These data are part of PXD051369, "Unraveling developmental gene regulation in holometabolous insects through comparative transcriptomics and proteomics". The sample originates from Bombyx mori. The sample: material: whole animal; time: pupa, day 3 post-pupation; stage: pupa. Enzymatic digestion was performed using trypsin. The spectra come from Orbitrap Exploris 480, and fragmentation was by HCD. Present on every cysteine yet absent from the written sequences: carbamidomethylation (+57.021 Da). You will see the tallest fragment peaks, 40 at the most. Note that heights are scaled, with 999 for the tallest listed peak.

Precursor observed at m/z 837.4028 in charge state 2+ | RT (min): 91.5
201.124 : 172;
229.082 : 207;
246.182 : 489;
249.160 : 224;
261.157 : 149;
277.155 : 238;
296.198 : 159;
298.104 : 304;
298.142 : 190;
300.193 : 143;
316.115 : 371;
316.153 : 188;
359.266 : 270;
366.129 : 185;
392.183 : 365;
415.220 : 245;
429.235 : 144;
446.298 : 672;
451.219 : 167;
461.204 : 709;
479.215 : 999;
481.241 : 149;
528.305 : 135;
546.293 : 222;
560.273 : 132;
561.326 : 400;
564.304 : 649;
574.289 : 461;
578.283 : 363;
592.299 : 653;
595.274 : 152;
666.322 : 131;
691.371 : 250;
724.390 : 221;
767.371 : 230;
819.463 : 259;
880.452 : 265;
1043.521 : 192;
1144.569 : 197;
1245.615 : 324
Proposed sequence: (ac)-ADSITTYLTNAGYNK (0.85)
PTMs: acetylation on the N-terminus
Monoisotopic mass: 1672.7944 Da
Cleavages seen: 10 of 14
Measured neutral mass: 1672.791 Da
Residues the ladder does not order: A1-D2, N10-A11, G12-Y13, N14-K15
Fragment matches:
y_2 261.157
y_4 481.241
y_6 666.322
y_7 767.371
y_8 880.452
y_9 1043.521
y_10 1144.569
y_11 1245.615
b_2 229.082
b_3 316.115
b_3-H2O 298.104
int. DSI-H2O 298.142
int. DSI 316.153